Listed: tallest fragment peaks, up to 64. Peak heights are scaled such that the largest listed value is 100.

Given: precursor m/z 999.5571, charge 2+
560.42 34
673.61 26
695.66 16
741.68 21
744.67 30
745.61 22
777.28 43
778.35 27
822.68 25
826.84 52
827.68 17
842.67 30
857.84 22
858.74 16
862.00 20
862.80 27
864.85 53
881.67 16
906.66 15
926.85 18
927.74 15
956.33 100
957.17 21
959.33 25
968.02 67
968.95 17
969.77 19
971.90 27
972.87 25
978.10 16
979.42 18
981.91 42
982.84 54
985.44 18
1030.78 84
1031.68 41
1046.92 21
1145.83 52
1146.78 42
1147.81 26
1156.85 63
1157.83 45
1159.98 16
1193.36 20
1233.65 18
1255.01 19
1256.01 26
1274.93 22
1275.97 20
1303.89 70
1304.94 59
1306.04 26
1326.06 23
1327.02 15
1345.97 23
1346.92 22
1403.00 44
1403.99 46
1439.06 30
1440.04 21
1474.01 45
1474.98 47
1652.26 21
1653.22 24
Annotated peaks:
y5	560.42
y6 +L	673.61
y7 +A	744.67
y8 +L	857.84
y9 +N	971.90
y11 +GQ	1156.85
y12 +M(ox)	1303.89
y13 +V	1403.00
y14 +A	1474.01
y16++ +GL	822.68
b8	695.66
b9 +M(ox)	842.67
b13	1255.01
b14 +A	1326.06
b15 +L	1439.06
b17 +NV	1652.26
b10-H2O	881.67
y11 M+1	1157.83
y12 M+1	1304.94
b14 M+1	1327.02
y13 M+1	1403.99
b15 M+1	1440.04
y14 M+1	1474.98
b17 M+1	1653.22
Matches:
- LGLAGLAVM(ox)GQNLALNVAEK (confidence 0.90)
- IGLAGLAVM(ox)GQNLALNIGEK (confidence 0.05)
More than one peptide fits the precursor and some of the fragments.
Mods: oxidation on M9
Elemental formula: C87H152N24O27S
Mass error: +0.9 ppm
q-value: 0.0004
Taxon: Selaginella moellendorffii
Precursor neutral mass: 1997.100 Da

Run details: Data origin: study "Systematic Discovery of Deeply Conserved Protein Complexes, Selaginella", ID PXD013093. Sample source (organism): Selaginella moellendorffii. The digest was prepared with trypsin. MS instrument: Orbitrap Fusion Lumos. Fragments were measured at unit resolution, so match them within 0.5 m/z.